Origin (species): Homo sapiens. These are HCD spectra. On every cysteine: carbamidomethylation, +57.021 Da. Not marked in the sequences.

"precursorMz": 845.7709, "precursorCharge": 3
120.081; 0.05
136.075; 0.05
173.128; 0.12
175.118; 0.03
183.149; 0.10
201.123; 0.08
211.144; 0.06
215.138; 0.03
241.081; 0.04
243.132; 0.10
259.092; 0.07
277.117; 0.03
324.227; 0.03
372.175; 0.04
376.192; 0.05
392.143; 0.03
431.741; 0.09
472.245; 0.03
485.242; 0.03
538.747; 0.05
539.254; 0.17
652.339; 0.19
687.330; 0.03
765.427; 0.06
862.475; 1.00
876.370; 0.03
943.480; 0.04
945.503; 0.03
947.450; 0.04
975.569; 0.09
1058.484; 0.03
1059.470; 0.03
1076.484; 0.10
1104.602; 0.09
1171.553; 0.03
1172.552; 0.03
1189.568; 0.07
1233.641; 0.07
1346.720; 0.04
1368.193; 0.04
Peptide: TVFEDLNQELLEELPILYNSR (confidence 99%)
PTMs: none | Elemental formula: C114H179N27O38 | Calculated monoisotopic mass: 2534.2904 Da | Mass error: +0.2 ppm | Matched intensity: 88% | Species: Homo sapiens | Precursor neutral mass: 2534.291 Da
Fragment ions: {"175.118": "y1", "376.192": "y3", "539.254": "y4", "652.339": "y5", "765.427": "y6", "862.475": "y7", "431.741": "y7^2+", "1104.602": "y9", "1233.641": "y10", "1346.720": "y11", "201.123": "b2", "947.450": "b8", "1076.484": "b9", "1189.568": "b10", "687.330": "b6-18", "1058.484": "b9-18", "1171.553": "b10-18", "1172.552": "b10-17", "173.128": "a2", "183.149": "LP-28 internal", "211.144": "LP internal", "215.138": "EL-28 internal", "241.081": "EE-18 internal", "243.132": "EL internal", "259.092": "EE internal", "277.117": "FE internal", "324.227": "LPI internal", "372.175": "LEE internal", "392.143": "FED internal", "120.081": "immonium F", "136.075": "immonium Y"}